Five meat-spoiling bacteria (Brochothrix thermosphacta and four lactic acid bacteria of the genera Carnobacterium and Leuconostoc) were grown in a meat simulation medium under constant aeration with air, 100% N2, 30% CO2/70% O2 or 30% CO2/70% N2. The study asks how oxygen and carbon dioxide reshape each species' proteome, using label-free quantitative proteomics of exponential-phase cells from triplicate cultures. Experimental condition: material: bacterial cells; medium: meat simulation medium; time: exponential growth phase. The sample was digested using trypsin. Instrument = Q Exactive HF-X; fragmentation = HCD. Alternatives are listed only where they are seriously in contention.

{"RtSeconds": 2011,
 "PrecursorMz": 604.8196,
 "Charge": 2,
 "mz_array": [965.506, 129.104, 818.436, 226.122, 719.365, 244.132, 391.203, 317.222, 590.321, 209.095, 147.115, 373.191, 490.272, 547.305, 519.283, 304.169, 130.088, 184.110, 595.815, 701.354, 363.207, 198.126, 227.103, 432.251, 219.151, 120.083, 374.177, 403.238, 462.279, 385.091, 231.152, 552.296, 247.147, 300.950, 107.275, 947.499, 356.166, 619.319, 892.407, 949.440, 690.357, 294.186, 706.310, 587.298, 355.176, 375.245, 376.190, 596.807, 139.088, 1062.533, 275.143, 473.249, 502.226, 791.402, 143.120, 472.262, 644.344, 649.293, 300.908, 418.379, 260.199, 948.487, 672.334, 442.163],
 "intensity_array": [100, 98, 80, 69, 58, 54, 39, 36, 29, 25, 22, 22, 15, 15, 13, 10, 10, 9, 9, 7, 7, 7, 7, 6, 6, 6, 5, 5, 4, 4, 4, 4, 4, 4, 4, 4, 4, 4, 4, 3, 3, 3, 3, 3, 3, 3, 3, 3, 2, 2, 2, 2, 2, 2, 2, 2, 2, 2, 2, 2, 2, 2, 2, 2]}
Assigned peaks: y1 +K at 147.115, y2 +I at 260.199, y3 +G at 317.222, y4 +D at 432.251, y5 +S at 519.283, y6 +A at 590.321, y7 +E at 719.365, y8 +V at 818.436, y9 +F at 965.506, y10 2+ +K at 547.305, b2 +DK at 244.132, b3 +F at 391.203, b4 +V at 490.272, b5 +E at 619.319, b6 +A at 690.357, b9 +SDG at 949.440, b10 +I at 1062.533, y1-H2O at 129.104, y1-NH3 at 130.088, y7-H2O at 701.354, y9-H2O at 947.499, y9-NH3 at 948.487, b2-H2O at 226.122, b2-NH3 at 227.103, b3-H2O at 373.191, b3-NH3 at 374.177, b4-H2O at 472.262, b4-NH3 at 473.249, a3 at 363.207, a4 at 462.279, prec-H2O 2+ at 595.815, internal-FV-CO at 219.151, internal-FV at 247.147, internal-KFV at 375.245, internal-FVE at 376.190, imm. F at 120.083
Suggested sequence: DKFVEASDGIK (prob. 0.99)
PTMs: none | Molecular formula: C53H85N13O19 | Calculated monoisotopic mass: 1207.6085 Da | Error: +13.4 ppm | Share of listed intensity explained: 86% | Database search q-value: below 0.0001 | Taxon: Leuconostoc gelidum | Order not fixed by the main ion series: none